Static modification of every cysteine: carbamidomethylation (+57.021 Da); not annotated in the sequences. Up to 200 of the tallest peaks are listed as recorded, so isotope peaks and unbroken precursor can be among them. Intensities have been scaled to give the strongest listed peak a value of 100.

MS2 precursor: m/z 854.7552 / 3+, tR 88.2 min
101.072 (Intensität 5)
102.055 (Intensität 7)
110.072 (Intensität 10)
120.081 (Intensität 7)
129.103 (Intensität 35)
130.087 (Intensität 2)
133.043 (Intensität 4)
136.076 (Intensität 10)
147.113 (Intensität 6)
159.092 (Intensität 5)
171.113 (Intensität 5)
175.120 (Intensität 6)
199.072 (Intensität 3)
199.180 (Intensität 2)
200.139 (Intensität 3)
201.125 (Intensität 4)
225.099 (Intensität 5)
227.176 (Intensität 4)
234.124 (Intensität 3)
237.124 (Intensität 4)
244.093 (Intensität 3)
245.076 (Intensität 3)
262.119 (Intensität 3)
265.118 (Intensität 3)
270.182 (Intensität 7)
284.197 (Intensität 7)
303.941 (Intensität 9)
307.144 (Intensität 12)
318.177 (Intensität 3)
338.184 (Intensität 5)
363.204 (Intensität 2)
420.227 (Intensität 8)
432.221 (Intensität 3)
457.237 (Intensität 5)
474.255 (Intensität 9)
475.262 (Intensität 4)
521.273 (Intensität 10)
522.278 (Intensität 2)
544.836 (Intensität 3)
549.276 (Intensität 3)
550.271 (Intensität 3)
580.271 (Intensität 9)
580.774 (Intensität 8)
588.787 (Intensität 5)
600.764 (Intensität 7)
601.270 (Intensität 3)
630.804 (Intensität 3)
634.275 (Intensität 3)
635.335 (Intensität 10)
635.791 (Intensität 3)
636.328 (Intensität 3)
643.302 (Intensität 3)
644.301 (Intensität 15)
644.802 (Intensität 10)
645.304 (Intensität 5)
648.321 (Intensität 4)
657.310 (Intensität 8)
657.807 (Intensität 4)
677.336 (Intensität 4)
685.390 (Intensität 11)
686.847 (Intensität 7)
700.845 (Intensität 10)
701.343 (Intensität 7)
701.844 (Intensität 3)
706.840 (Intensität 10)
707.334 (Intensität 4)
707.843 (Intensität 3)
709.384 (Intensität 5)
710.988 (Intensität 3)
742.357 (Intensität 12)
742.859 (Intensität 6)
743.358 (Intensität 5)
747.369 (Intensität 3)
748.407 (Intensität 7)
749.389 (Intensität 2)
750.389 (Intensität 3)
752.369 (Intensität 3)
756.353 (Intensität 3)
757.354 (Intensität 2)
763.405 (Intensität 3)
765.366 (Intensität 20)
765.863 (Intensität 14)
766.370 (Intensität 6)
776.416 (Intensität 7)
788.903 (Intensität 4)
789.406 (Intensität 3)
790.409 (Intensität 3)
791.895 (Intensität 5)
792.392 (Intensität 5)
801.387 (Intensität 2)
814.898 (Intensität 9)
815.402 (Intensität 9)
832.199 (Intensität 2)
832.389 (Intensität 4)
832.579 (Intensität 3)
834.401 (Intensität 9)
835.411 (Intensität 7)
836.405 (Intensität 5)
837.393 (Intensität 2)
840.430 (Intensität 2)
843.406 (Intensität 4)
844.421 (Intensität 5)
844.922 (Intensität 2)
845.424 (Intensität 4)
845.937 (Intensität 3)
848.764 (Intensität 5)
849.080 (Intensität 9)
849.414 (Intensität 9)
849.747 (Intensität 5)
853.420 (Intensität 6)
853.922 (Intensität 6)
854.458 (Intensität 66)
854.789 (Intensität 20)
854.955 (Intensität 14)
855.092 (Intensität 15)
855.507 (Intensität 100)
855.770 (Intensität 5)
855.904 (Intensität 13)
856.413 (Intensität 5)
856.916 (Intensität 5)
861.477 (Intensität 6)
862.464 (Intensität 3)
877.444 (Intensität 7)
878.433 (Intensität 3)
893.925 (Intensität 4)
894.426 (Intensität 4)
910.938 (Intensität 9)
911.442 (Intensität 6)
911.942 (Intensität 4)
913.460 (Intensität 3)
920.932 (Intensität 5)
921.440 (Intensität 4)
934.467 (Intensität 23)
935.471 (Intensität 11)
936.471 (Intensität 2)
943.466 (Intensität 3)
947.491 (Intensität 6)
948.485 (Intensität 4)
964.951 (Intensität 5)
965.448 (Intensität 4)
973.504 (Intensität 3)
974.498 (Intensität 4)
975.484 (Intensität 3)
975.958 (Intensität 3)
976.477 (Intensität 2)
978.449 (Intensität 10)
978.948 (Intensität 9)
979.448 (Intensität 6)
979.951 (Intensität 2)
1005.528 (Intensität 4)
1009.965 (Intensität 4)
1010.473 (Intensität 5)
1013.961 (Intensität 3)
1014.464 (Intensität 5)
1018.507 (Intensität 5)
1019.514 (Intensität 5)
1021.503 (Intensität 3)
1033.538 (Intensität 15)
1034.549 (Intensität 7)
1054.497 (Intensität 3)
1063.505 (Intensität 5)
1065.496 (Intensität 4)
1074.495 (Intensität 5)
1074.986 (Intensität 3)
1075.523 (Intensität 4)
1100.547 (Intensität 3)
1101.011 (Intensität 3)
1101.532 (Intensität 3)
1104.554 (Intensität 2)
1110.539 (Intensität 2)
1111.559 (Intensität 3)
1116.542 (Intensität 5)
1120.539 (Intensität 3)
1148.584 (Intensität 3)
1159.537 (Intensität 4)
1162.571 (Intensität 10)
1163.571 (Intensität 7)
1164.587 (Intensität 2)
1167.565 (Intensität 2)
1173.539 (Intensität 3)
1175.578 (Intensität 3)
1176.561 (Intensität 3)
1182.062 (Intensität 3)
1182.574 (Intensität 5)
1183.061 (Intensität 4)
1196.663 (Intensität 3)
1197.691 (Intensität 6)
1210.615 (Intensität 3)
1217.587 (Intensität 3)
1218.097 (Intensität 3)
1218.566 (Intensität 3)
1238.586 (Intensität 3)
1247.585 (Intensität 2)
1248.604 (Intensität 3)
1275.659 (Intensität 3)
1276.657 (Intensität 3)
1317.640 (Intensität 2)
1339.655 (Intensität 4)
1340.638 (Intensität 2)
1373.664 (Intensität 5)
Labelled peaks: 129.103 (y(1)-H2O), 934.467 (y(8)), 765.366 (b(12)++), 1033.538 (y(9)), 644.301 (b(10)++), 765.863 (b(12)++ isotope), 307.144 (y(2)), 935.471 (y(8) isotope), 700.845 (b(11)++), 136.076 (Imm-Y), 644.802 (b(10)++ isotope), 521.273 (y(4)), 1162.571 (y(10)), 110.072 (Imm-H), 834.401 (b(14)-H2O++), 580.271 (b(9)++), 815.402 (b(13)++ isotope), 849.414 (precursor-NH3+++ isotope), 814.898 (b(13)++), 849.080 (precursor-NH3+++), 420.227 (y(3)), 580.774 (b(9)++ isotope), 776.416 (b(6)), 1034.549 (y(9) isotope), 1163.571 (y(10) isotope), 701.343 (b(11)++ isotope), 877.444 (y(7)), 102.055 (Imm-E), 766.370 (b(12)++ 2nd isotope), 147.113 (y(1)), 1063.505 (b(18)-NH3++), 1182.574 (y(19)++ isotope), 645.304 (b(10)++ 2nd isotope), 849.747 (precursor-NH3+++ 2nd isotope), 457.237 (b(7)++), 159.092 (Imm-W), 101.072 (Imm-Q), 964.951 (b(16)++), 133.043 (Imm-C(cam)), 843.406 (b(14)++), 965.448 (b(16)++ isotope), 1159.537 (b(9)), 893.925 (y(15)++), 677.336 (b(5)), 894.426 (y(15)++ isotope), 200.139 (b(2)), 1275.659 (y(11)), 244.093 (int. DQ), 913.460 (b(7)), 635.791 (b(10)-NH3++), 549.276 (b(4)), 763.405 (y(6)), 1217.587 (y(20)++), 756.353 (b(12)-H2O++), 1021.503 (b(17)++), 1276.657 (y(11) isotope), 701.844 (b(11)++ 2nd isotope), 943.466 (y(16)++), 1173.539 (y(19)-NH3++), 1218.097 (y(20)++ isotope), 1182.062 (y(19)++), 936.471 (y(8) 2nd isotope), 363.204 (b(3)), 130.087 (y(1)-NH3), 522.278 (y(4) isotope)
Suggested sequence: KAYWQVHMDQLEVGNELTLCK
Chance of being right: 99%
Next best: none
Formula: C113H176N30O34S2
Theoretical neutral mass: 2561.2407 Da
Share of listed intensity explained: 37%
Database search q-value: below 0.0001
Measured neutral mass: 2561.244 Da
Stretches of unproven order: M8-D9

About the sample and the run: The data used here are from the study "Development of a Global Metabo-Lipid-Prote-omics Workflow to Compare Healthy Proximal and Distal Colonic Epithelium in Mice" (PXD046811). Sample source (organism): Mus musculus. Protease used: trypsin. Instrument: Q Exactive HF-X (fragmentation by HCD).